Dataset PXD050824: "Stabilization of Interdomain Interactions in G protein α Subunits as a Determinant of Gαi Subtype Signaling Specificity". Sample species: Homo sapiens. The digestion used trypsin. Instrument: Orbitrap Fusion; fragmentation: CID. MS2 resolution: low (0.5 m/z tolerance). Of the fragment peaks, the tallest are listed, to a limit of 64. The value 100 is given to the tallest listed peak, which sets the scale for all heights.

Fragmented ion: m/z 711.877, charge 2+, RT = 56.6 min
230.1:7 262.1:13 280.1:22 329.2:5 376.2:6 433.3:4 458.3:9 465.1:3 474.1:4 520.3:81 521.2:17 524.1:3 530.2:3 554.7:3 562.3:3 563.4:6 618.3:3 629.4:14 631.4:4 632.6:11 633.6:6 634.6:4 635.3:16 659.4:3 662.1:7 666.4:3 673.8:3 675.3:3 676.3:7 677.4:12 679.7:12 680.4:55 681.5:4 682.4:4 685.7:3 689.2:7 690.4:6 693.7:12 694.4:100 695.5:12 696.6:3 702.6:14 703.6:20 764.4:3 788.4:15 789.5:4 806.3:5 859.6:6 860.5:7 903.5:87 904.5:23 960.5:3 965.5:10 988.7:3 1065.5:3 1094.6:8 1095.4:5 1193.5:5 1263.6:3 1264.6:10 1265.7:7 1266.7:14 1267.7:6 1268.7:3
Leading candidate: [+229.1629]-VENSEN[+0.9840]GSK[+229.1629] (confidence 99%)
Modified residues: a TMT 6/10/11-plex tag on the N-terminus, deamidation on N6 and a TMT 6/10/11-plex tag on K9 | Calculated mass: 1421.7404 Da | Explained intensity: 44% | Cleavages seen: 7 of 8 | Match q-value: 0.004 | Protein's organism: Homo sapiens | Residues the ladder does not order: N3-S4
Interpreted peaks: b6 903.5, y3 520.3, b6 iso1 904.5, p-NH3^2 703.6, y3 iso1 521.2, y4 635.3, b5 788.4, p-H2O^2 702.6, y7 965.5, b2 458.3, y8 1094.6, y1 376.2, y8 iso1 1095.4, b1 329.2, b5 iso1 789.5, a4 631.4, y5 764.4, b4 659.4, y4-NH3 618.3, b7 960.5